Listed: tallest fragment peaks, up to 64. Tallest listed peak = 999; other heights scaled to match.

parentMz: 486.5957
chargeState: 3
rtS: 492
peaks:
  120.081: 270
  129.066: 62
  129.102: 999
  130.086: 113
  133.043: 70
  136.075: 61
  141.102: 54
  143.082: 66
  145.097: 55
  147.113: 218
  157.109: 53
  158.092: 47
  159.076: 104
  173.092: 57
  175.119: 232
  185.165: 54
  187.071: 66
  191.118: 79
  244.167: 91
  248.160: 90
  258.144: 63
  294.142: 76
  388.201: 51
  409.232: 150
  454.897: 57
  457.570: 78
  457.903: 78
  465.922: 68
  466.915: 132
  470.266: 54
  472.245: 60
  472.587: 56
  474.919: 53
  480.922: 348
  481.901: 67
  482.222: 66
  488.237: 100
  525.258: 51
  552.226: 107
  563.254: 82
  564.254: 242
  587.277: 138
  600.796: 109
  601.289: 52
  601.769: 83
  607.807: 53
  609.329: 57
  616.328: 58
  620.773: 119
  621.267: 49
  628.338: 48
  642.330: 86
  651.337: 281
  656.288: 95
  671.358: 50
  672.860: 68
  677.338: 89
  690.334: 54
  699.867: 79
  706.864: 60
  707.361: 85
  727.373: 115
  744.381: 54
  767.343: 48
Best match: ALGVMDDLKSGVPR - about even
Neutral mass: 1456.765 Da
Identified fragments: y1 at 175.119; b6 at 587.277; b9(2+) at 472.245; b13(2+) at 642.330; y1-H2O at 157.109; y1-NH3 at 158.092; y12-H2O(2+) at 628.338; prec-NH3(3+) at 480.922

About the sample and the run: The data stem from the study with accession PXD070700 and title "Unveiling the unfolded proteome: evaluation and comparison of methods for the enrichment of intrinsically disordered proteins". Taxonomy: Homo sapiens. Sample details: strain: MDA-MB-231; material: cells; health: breast adenocarcinoma; medium: DMEM with 10% fetal bovine serum. Enzymatic digestion was performed using trypsin. The instrument was Orbitrap Exploris 240, and the fragmentation method was HCD.